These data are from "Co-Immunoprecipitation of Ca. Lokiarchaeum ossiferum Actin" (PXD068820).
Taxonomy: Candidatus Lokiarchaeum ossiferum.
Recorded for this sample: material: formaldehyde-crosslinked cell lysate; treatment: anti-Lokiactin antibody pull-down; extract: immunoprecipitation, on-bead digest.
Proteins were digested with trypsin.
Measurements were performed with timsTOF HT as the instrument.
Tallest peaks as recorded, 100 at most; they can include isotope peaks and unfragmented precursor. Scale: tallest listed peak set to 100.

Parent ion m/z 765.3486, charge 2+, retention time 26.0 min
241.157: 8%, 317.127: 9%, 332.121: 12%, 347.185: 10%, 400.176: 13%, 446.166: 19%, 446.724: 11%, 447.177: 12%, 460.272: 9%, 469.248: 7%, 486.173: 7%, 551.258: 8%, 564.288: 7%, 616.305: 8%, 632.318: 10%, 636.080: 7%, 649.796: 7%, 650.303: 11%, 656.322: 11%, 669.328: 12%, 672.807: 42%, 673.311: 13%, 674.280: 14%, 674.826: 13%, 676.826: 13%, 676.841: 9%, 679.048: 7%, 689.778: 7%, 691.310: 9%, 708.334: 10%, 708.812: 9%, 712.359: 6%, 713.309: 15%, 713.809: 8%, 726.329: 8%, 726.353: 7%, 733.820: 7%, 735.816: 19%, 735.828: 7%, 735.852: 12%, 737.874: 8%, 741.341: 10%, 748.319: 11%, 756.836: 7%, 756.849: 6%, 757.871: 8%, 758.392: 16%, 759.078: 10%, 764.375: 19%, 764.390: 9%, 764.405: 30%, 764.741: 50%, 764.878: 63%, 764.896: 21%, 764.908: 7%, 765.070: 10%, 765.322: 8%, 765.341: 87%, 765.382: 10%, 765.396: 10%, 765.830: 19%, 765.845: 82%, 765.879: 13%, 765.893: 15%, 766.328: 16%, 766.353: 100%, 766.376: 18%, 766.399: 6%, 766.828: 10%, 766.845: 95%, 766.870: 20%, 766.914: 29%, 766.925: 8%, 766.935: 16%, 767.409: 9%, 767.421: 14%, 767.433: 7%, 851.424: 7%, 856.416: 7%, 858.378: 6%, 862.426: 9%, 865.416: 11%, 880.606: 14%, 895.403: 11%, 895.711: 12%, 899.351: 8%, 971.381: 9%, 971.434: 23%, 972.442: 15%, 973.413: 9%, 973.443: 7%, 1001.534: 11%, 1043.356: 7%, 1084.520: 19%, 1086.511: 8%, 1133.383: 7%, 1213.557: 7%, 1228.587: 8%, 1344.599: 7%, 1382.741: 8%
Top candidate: NAMEIDMQQHGGAK
Reliability: 99%
Elemental formula: C61H100N20O22S2
Calculated monoisotopic mass: 1528.6762 Da
Precursor error: +4.2 ppm
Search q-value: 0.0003
Protein's organism: Candidatus Lokiarchaeum
Order taken from the database: M7-Q9, H10-K14
Ion assignments: 765.34 -> parent(2+) | 672.81 -> y12(2+) | 971.43 -> y9 | 446.17 -> b4 | 1084.52 -> y10 | 972.44 -> y9 iso1 | 674.28 -> b6 | 673.31 -> y12(2+) iso1 | 708.33 -> y13(2+) | 317.13 -> b3 | 1213.56 -> y11 | 856.42 -> y8 | 973.44 -> y9 iso2 | 1344.60 -> y12 | 469.25 -> y5 | 756.84 -> parent-NH3(2+)